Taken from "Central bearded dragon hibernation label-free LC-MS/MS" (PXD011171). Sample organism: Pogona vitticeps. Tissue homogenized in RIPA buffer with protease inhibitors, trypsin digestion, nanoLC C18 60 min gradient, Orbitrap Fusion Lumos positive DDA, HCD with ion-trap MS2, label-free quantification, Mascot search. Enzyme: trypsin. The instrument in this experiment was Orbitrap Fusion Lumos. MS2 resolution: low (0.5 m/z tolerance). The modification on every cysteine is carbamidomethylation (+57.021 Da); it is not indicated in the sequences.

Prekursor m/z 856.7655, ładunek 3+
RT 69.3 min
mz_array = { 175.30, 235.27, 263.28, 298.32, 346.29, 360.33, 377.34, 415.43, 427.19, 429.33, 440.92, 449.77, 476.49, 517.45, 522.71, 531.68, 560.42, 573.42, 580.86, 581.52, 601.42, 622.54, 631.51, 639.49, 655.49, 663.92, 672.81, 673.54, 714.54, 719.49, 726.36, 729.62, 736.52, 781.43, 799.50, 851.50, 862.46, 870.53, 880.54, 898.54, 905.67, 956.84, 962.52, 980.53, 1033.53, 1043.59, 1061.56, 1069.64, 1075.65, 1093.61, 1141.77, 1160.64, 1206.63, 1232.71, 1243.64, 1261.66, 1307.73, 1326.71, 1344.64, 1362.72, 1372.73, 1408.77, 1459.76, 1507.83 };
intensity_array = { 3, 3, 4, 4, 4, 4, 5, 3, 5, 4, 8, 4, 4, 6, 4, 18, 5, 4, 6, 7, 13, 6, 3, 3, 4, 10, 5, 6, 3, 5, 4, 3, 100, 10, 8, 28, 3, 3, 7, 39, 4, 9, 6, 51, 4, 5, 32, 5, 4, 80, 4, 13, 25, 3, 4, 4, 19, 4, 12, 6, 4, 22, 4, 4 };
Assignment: GGGKDWPTVYVTTILEDPYVMAR
Chance of being right: 99%
Lower-ranked matches: nothing close
Error: +0.6 ppm
Bonds covered: 14 of 22
Precursor neutral mass: 2567.275 Da
Residues whose order the peaks leave open: G1-W6, P7-T8, Y19-V20, M21-A22
Peaks accounted for: y1 175.30, y3 377.34, b9-H2O++ 440.92, b9++ 449.77, b10++ 531.68, b11++ 580.86, b6 601.42, b12++ 631.51, y5 639.49, y6-NH3 719.49, y6 736.52, b8-H2O 781.43, b8 799.50, y7 851.50, a9 870.53, b9-H2O 880.54, b9 898.54, b18-H2O++ 956.84, y8-H2O 962.52, y8 980.53, b10-H2O 1043.59, b10 1061.56, y9-H2O 1075.65, y9 1093.61, b11 1160.64, y10 1206.63, b12-H2O 1243.64, b12 1261.66, y11 1307.73, b13-H2O 1344.64, b13 1362.72, y12 1408.77, y13 1507.83